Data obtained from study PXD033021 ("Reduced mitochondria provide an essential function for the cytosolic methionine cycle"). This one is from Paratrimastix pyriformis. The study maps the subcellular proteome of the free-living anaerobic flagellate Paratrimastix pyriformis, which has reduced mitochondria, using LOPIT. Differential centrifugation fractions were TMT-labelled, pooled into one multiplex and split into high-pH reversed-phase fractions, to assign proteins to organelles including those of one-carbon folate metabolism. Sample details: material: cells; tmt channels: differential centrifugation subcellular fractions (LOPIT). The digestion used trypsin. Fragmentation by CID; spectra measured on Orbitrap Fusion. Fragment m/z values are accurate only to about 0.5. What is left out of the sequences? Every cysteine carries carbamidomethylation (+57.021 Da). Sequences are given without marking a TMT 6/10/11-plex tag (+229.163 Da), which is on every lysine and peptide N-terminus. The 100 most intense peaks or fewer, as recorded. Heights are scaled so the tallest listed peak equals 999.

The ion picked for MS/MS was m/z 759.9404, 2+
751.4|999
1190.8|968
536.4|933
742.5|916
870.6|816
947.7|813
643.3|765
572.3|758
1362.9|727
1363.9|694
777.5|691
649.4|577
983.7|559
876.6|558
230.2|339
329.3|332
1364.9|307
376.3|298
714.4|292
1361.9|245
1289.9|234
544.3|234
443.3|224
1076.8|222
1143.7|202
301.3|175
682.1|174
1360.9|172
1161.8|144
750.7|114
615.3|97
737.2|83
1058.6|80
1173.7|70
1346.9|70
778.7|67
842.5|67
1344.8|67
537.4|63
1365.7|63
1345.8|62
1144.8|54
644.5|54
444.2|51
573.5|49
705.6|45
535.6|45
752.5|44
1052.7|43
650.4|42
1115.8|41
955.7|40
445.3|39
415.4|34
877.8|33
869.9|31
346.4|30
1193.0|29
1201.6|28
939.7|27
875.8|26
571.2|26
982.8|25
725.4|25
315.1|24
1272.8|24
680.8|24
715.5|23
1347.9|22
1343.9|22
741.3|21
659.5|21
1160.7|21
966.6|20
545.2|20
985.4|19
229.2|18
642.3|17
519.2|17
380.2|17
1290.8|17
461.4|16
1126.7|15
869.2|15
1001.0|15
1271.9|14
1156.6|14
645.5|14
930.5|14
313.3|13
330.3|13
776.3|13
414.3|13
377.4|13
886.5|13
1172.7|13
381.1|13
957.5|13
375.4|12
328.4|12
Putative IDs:
1. VNEAVQICK, probability 0.99
Mods: only the fixed ones; Molecular formula: C60[13C]8H117N15[15N]2O19S; Calculated monoisotopic mass: 1517.8641 Da; Mass error: +1.4 ppm; Explained intensity: 73%; From protein: NADH-dependent butanol dehydrogenase A (PAPYR_276, A0ABQ8UVA6); Protein positions: 79-87; Protein's organism: Paratrimastix pyriformis; Measured neutral mass: 1517.866 Da; Stretches of unproven order: none
Fragment assignments:
y1	376.3
y2	536.4
y3	649.4
y4	777.5
y5	876.6
y6	947.7
y7	1076.8
y8	1190.8
b1	329.3
b2	443.3
b3	572.3
b4	643.3
b5	742.5
b6	870.6
b7	983.7
b8	1143.7
y7-H2O	1058.6
y8-NH3	1173.7
b5-NH3	725.4
b7-NH3	966.6
a1	301.3
a2	415.4
a3	544.3
a4	615.3
a5	714.4
a6	842.5
a7	955.7
a8	1115.8
prec-H2O^2	751.4
y1 M+1	377.4
b2 M+1	444.2
y2 M+1	537.4
b3 M+1	573.5
b4 M+1	644.5
y3 M+1	650.4
y5 M+1	877.8
b8 M+1	1144.8